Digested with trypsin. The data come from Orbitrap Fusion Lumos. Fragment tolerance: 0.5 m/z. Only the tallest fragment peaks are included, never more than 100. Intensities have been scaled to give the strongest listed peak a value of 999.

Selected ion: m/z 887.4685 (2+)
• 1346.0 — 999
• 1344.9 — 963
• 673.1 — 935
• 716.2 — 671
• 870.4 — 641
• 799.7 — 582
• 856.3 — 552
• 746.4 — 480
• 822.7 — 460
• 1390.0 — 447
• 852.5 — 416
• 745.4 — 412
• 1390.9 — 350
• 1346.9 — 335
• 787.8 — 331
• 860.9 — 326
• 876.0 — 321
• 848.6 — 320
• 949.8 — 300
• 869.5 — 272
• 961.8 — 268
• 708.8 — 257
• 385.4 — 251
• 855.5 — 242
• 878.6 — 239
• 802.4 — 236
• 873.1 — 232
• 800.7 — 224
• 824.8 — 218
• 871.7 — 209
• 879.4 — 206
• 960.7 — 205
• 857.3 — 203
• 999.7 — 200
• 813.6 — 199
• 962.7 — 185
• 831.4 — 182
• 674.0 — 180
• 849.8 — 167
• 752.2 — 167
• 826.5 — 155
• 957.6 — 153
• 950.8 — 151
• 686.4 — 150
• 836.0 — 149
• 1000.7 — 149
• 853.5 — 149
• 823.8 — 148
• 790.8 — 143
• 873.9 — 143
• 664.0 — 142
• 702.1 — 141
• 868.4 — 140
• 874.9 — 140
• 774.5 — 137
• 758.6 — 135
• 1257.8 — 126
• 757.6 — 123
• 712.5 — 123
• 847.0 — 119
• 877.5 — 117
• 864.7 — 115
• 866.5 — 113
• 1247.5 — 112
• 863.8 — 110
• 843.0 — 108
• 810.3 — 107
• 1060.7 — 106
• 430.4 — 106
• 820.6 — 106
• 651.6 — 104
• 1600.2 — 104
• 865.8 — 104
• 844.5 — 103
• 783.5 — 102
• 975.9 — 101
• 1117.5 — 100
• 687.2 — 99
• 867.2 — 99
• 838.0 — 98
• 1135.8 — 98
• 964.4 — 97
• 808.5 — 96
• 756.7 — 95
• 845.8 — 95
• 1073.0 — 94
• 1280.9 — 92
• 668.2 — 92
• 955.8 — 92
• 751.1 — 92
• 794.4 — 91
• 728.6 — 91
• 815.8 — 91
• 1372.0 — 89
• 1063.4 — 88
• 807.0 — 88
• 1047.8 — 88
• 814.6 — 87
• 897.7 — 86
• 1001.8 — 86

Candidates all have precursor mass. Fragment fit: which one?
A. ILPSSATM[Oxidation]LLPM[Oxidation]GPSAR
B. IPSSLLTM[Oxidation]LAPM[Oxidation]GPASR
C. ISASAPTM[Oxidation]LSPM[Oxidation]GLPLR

Answer C: ISASAPTM[Oxidation]LSPM[Oxidation]GLPLR. How many b and y ions does each candidate match? 7 for A, 8 for B and 16 for C.

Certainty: high
Annotated peaks:
1346.0 → y12 M+1
1344.9 → y12
673.1 → y12^2
799.7 → y7
1390.0 → b14
1390.9 → b14 M+1
787.8 → y15^2
708.8 → y13^2
385.4 → y3
878.6 → precursor-18^2
800.7 → y7 M+1
999.7 → y9
831.4 → y16^2
752.2 → y14^2
957.6 → b10-18
1000.7 → y9 M+1
757.6 → b8-18
430.4 → b5
975.9 → b10